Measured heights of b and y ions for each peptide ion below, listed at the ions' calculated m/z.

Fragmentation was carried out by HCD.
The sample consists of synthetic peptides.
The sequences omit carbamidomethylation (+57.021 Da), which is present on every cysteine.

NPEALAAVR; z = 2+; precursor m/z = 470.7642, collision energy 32
175.119 | 73 y1+
212.103 | 43 b2+
274.187 | 11 y2+
341.146 | 36 b3+
345.224 | 53 y3+
416.262 | 100 y4+
525.267 | 1 b5+
529.346 | 51 y5+
596.304 | 3 b6+
600.383 | 99 y6+
729.425 | 57 y7+

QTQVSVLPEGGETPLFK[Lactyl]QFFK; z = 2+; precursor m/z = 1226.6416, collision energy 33
147.113 | 40 y1+
230.114 | 100 b2+
294.181 | 31 y2+
358.172 | 70 b3+
441.250 | 30 y3+
457.241 | 46 b4+
544.273 | 22 b5+
569.308 | 31 y4+
756.425 | 14 b7+
769.424 | 48 y5+
916.493 | 38 y6+
1096.563 | 21 b11+
1126.630 | 73 y8+
1227.677 | 27 y9+
1470.763 | 22 y12+
1696.858 | 45 y14+

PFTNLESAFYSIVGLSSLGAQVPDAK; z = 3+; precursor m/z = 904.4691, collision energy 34
147.113 | 10 y1+
218.150 | 41 y2+
245.128 | 6 b2+
329.182 | 4 y6++
333.177 | 6 y3+
346.176 | 6 b3+
430.230 | 100 y4+
460.219 | 7 b4+
529.298 | 12 y5+
573.303 | 9 b5+
657.357 | 6 y6+
702.346 | 16 b6+
728.394 | 11 y7+
785.415 | 40 y8+
789.378 | 4 b7+
860.415 | 14 b8+
898.499 | 10 y9+
985.531 | 14 y10+
1007.483 | 22 b9+
1072.563 | 16 y11+
1170.547 | 8 b10+
1185.647 | 3 y12+
1242.669 | 12 y13+
1257.579 | 11 b11+
1341.737 | 6 y14+

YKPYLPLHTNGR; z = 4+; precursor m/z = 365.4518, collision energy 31
175.119 | 16 y1+
224.119 | 2 y4++
232.140 | 13 y2+
233.130 | 19 y6+++
265.480 | 15 y7+++
292.166 | 5 b2+
292.649 | 63 y5++
303.175 | 4 y8+++
333.186 | 4 b5++
346.183 | 10 y3+
389.218 | 15 b3+
389.880 | 1 y10+++
397.717 | 100 y7++
432.579 | 1 y11+++
447.231 | 28 y4+
454.259 | 7 y8++
552.282 | 9 b4+
584.290 | 47 y5+
614.330 | 1 b10++
665.366 | 3 b5+
697.374 | 8 y6+
794.427 | 3 y7+
907.511 | 1 y8+

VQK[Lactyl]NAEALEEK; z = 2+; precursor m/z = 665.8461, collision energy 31
147.113 | 100 y1+
228.134 | 64 b2+
276.155 | 58 y2+
359.685 | 4 y6++
405.198 | 22 y3+
428.250 | 10 b3+
518.282 | 15 y4+
542.293 | 4 b4+
589.319 | 24 y5+
616.312 | 25 y10++
718.362 | 9 y6+
789.399 | 26 y7+
903.442 | 43 y8+
1103.558 | 52 y9+

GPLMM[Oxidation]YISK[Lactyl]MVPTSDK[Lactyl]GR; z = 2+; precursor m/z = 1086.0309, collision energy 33
155.081 | 11 b2+
175.119 | 9 y1+
232.140 | 4 y2+
268.166 | 14 b3+
399.206 | 5 b4+
432.257 | 28 y3+
546.241 | 4 b5+
547.283 | 4 y4+
634.315 | 3 y5+
709.305 | 6 b6+
735.363 | 5 y6+
832.416 | 100 y7+
931.484 | 27 y8+
1062.525 | 30 y9+
1109.537 | 3 b9+
1262.641 | 15 y10+
1349.673 | 56 y11+
1462.757 | 24 y12+
1625.820 | 15 y13+

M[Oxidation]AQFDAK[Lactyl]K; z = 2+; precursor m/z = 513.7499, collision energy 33
147.113 | 38 y1+
219.080 | 38 b2+
340.684 | 2 y5++
347.138 | 34 b3+
347.229 | 43 y2+
404.714 | 2 y6++
418.266 | 52 y3+
494.207 | 4 b4+
533.293 | 53 y4+
609.234 | 3 b5+
680.271 | 1 b6+
680.361 | 100 y5+
808.420 | 49 y6+
879.457 | 36 y7+

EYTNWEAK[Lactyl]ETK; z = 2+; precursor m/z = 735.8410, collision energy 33
147.113 | 100 y1+
248.160 | 54 y2+
293.113 | 32 b2+
377.203 | 21 y3+
577.319 | 34 y4+
648.356 | 85 y5+
777.399 | 71 y6+
963.478 | 67 y7+
1077.521 | 46 y8+
1178.569 | 48 y9+